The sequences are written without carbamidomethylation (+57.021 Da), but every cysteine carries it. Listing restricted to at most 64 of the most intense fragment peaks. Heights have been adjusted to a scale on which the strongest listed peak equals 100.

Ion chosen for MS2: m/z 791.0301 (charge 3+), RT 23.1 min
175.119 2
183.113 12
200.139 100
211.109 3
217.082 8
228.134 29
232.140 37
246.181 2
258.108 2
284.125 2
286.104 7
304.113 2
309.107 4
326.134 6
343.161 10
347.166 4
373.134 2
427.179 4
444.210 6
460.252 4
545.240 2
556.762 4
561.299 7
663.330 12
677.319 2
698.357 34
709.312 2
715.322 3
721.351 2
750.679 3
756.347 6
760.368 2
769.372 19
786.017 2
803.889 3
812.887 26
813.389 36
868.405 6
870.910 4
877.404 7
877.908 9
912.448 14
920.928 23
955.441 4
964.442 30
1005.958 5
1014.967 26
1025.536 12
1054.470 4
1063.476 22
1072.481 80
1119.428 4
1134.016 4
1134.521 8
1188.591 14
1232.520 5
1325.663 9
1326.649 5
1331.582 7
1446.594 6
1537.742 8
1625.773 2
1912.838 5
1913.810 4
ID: NIDTSSESPDHYLVDHTLDGR (confidence 99%)
Elemental formula: C99H151N29O39
Theoretical neutral mass: 2370.0724 Da
Mass error: -1.7 ppm
Share of listed intensity explained: 86%
Bonds covered: 18 of 20
From protein: Fatty acid synthase (FASN, P49327)
Species: Homo sapiens
Measured neutral mass: 2370.068 Da
Order taken from the database: N1-I2, P9-D10
Annotation: 175.119: y1; 200.139: a2; 211.109: b2-NH3; 217.082: int. DT; 228.134: b2; 232.140: y2; 286.104: int. DTS-H2O; 304.113: int. DTS; 326.134: b3-NH3; 343.161: b3; 347.166: y3; 427.179: b4-NH3; 444.210: b4; 460.252: y4; 561.299: y5; 663.330: y11^2+; 698.357: y6; 715.322: y19^3+; 760.368: y13-H2O^2+; 769.372: y13^2+; 803.889: y14-H2O^2+; 812.887: y14^2+; 813.389: y7; 868.405: y15-H2O^2+; 877.404: y15^2+; 877.908: y15^2+ 13C; 912.448: y8; 920.928: y16^2+; 955.441: y17-H2O^2+; 964.442: y17^2+; 1005.958: y18-H2O^2+; 1014.967: y18^2+; 1025.536: y9; 1063.476: y19-H2O^2+; 1072.481: y19^2+; 1188.591: y10; 1325.663: y11; 1537.742: y13

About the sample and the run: Organism of origin: Homo sapiens. Fragmentation was carried out by HCD.